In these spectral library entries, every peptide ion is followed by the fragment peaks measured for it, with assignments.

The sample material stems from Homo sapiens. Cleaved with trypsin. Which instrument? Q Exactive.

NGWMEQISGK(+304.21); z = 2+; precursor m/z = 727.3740
307.139: 10
325.149: 17
358.146: 46 = b3
368.192: 3
378.176: 21
396.187: 61
404.282: 3
420.240: 4
451.317: 15 = y1
459.369: 17
472.164: 3 = b4-NH3
489.190: 6 = b4
499.233: 5
508.339: 34 = y2
510.201: 4
530.402: 21
546.401: 4
595.371: 100 = y3
612.317: 5
618.230: 3 = b5
640.311: 30
645.434: 12
662.342: 4
702.454: 65
708.455: 38 = y4
729.266: 6 = b6-NH3
743.423: 6
746.292: 5 = b6
753.394: 6
776.386: 6
815.537: 37
819.484: 5 = y5-NH3
836.514: 26 = y5
928.622: 26
965.555: 29 = y6
1000.506: 18
1059.662: 13
1096.594: 18 = y7
Chance of being right: 99%

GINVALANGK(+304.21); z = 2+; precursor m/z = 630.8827
285.155: 76 = b3
297.154: 9
311.171: 7
325.150: 18
342.176: 9
356.229: 19 = a4
384.224: 16 = b4
398.237: 5 = INVA internal
410.238: 14
422.207: 5
427.266: 8 = a5
438.239: 26 = b5-NH3
451.319: 25 = y1
455.260: 26 = b5
459.368: 8
469.275: 6
508.342: 66 = y2
523.323: 7
535.286: 9
551.313: 6 = b6-NH3
556.427: 18
568.340: 9 = b6
594.364: 5
605.362: 6 = y3-NH3
613.443: 38
622.384: 90 = y3
639.381: 8 = b7
648.371: 10
676.393: 8 = y4-NH3
693.420: 100 = y4
704.390: 12
726.526: 13
806.505: 77 = y5
877.541: 56 = y6
1077.074: 18
Chance of being right: 99%

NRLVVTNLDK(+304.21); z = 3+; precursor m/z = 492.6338
284.159: 8
305.214: 12 = tag ion
362.235: 6
388.287: 8
427.182: 5
434.253: 6
451.323: 87 = y1
455.308: 6 = a4
459.369: 6
483.303: 37 = b4
554.377: 11 = a5
566.345: 100 = y2
582.371: 48 = b5
606.305: 19
665.409: 11 = b6-H2O
679.430: 12 = y3
683.419: 14 = b6
797.462: 72 = b7
Chance of being right: 99%

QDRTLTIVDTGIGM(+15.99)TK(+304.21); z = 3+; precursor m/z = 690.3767
306.109: 5 = GM(+15.99)T internal
323.223: 6
348.254: 4
355.159: 3
375.166: 3 = GIGM(+15.99) internal
388.285: 8
405.724: 3 = b7-H2O^2
434.254: 4
459.366: 5
534.355: 9 = y2-H2O
552.358: 75 = y2
565.359: 12
594.284: 4
635.400: 8 = y3-CH4SO
648.347: 7 = b12-H2O^2
676.390: 8
692.420: 58 = y4-CH4SO
699.397: 29 = y3
715.368: 15 = b6
738.408: 10 = y4-H2O
756.419: 96 = y4
777.392: 5
792.484: 9
800.457: 7 = a7
828.451: 48 = b7
869.500: 8 = y5
927.521: 50 = b8
1042.545: 61 = b9
1143.596: 12 = b10
1200.613: 100 = b11
1285.701: 17 = a12
1313.693: 26 = b12
Chance of being right: 99%

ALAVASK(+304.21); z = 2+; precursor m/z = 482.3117
256.165: 73 = b3
355.233: 7 = b4
398.277: 3 = a5
426.269: 3 = b5
451.318: 34 = y1
459.369: 3
538.350: 74 = y2
591.378: 4 = y3-H2O
609.388: 100 = y3
708.456: 23 = y4
779.494: 14 = y5
Chance of being right: 99%